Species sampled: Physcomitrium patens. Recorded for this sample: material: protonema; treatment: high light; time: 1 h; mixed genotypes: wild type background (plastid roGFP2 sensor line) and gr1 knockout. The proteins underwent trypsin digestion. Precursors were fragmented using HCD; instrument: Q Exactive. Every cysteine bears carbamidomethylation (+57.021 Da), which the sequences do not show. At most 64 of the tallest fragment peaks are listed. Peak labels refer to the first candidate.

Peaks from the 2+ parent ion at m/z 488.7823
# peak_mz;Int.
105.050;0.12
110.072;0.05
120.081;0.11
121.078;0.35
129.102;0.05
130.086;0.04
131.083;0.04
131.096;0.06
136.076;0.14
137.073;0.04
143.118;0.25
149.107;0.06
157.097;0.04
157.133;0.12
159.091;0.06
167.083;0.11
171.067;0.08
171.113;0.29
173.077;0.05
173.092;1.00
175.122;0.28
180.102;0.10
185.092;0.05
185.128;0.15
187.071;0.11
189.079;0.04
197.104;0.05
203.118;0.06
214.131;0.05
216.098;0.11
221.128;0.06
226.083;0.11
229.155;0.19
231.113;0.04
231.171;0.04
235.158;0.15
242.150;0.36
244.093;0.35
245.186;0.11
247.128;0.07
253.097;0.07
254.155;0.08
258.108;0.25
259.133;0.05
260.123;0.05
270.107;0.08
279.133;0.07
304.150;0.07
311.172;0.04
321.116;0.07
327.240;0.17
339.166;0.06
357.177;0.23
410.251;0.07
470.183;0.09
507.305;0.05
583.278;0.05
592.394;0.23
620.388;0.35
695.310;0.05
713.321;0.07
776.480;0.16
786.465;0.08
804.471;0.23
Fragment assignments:
m/z 173.092: y2
m/z 197.104: b2-NH3
m/z 214.131: b2
m/z 254.155: b5^2
m/z 260.123: y3
m/z 339.166: y4-H2O
m/z 357.177: y4
m/z 410.251: b4
m/z 507.305: b5
m/z 592.394: a6
m/z 620.388: b6
m/z 776.480: a8
m/z 786.465: b8-H2O
m/z 804.471: b8
Best hit: GRPVPIPSPG
Probability correct: 99%
Modifications: none
Elemental formula: C44H73N13O12
Calculated mass: 975.5502 Da
Precursor error: -0.1 ppm
Bonds covered: 6 of 9
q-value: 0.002
Protein: NAD-dependent epimerase/dehydratase domain-containing protein (LOC112280526, A0A7I4DCI4)
Measured neutral mass: 975.550 Da